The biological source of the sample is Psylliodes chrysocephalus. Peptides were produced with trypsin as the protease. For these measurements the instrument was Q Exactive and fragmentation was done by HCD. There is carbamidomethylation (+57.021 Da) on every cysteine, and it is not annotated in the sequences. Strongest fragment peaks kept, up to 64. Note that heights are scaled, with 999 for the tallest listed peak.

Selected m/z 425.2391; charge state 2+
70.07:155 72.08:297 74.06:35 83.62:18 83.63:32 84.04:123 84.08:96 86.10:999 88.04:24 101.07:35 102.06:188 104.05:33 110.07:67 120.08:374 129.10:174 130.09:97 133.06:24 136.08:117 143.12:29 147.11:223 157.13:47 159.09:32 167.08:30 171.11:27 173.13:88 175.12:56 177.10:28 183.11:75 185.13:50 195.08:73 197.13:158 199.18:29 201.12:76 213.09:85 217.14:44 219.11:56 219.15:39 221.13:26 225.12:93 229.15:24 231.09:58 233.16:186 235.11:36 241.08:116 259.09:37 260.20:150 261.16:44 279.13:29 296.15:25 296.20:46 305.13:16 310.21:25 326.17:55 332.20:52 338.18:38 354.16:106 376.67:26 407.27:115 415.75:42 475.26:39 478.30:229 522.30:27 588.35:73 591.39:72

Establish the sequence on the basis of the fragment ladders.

The neutral mass of the precursor (m/z 425.2391, 2+) is 848.464 Da.

y ions, from the C-terminus, starting at water plus a proton (19.018):
y1 147.11: +128.09 = K
y2 260.20: +113.09 = L/I
y3 407.27: +147.07 = F
y4 478.30: +71.03 = A
y5 591.39: +113.09 = L/I
From the last y ion to the whole peptide (MH+): 258.08 = a mass that would fit E + E

Combined: <258.08>LAFLK. These steps give only the mass of each gap. Leu and Ile weigh the same, so both are written L.

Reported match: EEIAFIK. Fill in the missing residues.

258.08 = EE (calculated 258.085)
The whole peptide comes to 848.464 Da, against 848.464 measured.

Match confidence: high
Peak identities:
E-H2O immonium: 84.04
K-NH3 immonium: 84.08
L/I immonium: 86.10
a1: 102.06
F immonium: 120.08
y1-H2O: 129.10
y1-NH3: 130.09
y1: 147.11
internal IA-CO: 157.13
internal IA: 185.13
internal AF: 219.11
a2: 231.09
internal FI-CO: 233.16
b2-H2O: 241.08
b2: 259.09
y2: 260.20
internal FI: 261.16
y5²⁺: 296.20
internal IAF: 332.20
b3-H2O: 354.16
y3: 407.27
y4: 478.30
y5: 591.39